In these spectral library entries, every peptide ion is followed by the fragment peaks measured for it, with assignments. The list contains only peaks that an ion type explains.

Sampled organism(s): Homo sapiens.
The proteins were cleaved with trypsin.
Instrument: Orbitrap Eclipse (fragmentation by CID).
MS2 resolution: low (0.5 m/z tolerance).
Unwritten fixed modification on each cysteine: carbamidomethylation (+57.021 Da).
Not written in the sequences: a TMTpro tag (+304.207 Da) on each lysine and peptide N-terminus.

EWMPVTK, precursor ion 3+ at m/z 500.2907
374.76 1000 "y4²⁺"
451.35 667 "y1"
452.34 189 "y1 13C"
474.41 747 "b5²⁺"
524.53 668 "b6²⁺ or y6-H2O²⁺"
552.37 462 "y2"
553.44 72 "y2 13C"
748.54 76 "y4"
751.37 732 "b3"
752.33 179 "b3 13C"
Est. probability: 85%

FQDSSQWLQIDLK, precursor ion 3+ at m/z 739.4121
451.39 578 "y1"
564.44 213 "y2"
565.46 37 "y2 13C"
592.24 329 "b7²⁺"
610.49 44 "y7²⁺"
648.80 491 "b8²⁺"
661.41 76 "y3-H2O"
678.44 38 "b3-NH3"
679.44 471 "y3"
680.46 90 "y3 13C"
712.81 232 "b9²⁺"
769.56 1000 "b10²⁺"
774.50 51 "y4-H2O"
782.39 34 "b4"
792.56 179 "y4"
793.56 47 "y4 13C"
826.82 318 "b11²⁺"
883.65 574 "b12²⁺"
920.59 106 "y5"
997.50 144 "b6"
998.61 45 "b6 13C"
1183.52 99 "b7"
1184.51 37 "b7 13C"
1296.60 125 "b8"
1297.66 59 "b8 13C"
Est. probability: 99%

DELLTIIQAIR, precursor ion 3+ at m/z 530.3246
175.11 35 "y1"
288.24 177 "y2"
300.79 36 "y5²⁺"
357.38 38 "y6²⁺"
359.26 119 "y3"
360.24 20 "y3 13C"
407.73 101 "y7²⁺"
429.70 92 "b5-H2O²⁺"
438.67 172 "b5²⁺"
464.53 66 "y8²⁺"
486.37 1000 "b6-H2O²⁺"
487.29 310 "y4"
488.29 52 "y4 13C"
495.39 267 "b6²⁺"
549.35 49 "b2"
551.90 314 "b7²⁺"
600.39 564 "y5"
601.38 127 "y5 13C"
615.84 79 "b8²⁺"
651.48 657 "b9²⁺"
662.31 140 "b3"
663.37 31 "b3 13C"
708.01 258 "b10²⁺"
713.44 104 "y6"
714.44 24 "y6 13C"
775.43 125 "b4"
776.42 28 "b4 13C"
814.47 115 "y7"
815.49 33 "y7 13C"
858.48 81 "b5-H2O"
859.45 23 "b5-H2O 13C"
876.45 80 "b5"
989.50 46 "b6"
Est. probability: 99%